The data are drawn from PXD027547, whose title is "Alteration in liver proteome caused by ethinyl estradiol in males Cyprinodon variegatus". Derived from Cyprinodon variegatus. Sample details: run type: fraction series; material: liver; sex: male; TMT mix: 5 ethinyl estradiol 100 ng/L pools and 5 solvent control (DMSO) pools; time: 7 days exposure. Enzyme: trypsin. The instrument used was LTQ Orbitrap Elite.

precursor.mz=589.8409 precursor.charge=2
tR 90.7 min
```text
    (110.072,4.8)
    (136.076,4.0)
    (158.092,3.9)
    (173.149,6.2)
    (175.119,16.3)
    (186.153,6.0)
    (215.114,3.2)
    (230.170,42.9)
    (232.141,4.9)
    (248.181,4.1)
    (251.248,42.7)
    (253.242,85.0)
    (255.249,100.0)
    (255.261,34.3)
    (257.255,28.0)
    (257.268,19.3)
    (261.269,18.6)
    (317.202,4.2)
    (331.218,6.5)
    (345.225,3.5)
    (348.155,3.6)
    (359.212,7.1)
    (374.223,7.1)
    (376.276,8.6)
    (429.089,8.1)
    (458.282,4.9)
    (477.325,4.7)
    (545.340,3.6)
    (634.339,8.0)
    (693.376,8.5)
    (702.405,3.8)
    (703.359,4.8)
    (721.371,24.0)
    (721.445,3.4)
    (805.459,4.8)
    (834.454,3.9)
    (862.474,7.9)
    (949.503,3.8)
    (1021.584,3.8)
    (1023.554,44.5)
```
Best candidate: (+229.16)-SGPYSIIGR
Assignment confidence: 0.99
PTMs: a TMT 6/10/11-plex tag on the N-terminus; Formula: C50[13C]4H88N13[15N]O15; Precursor mass error: +1.2 ppm; Matched intensity: 26%; Backbone bonds with an ion: 7 of 8; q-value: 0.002; Taxon: Cyprinodon variegatus; Precursor neutral mass: 1177.667 Da
Peak assignments:
  175.119 y1
  232.141 y2
  345.225 y3
  545.340 y5
  805.459 y7
  862.474 y8
  317.202 b1
  374.223 b2
  634.339 b4
  721.371 b5
  834.454 b6
  158.092 y1-17
  215.114 y2-17
  703.359 b5-18
  693.376 a5
  136.076 Imm-Y
  230.170 cleaved tag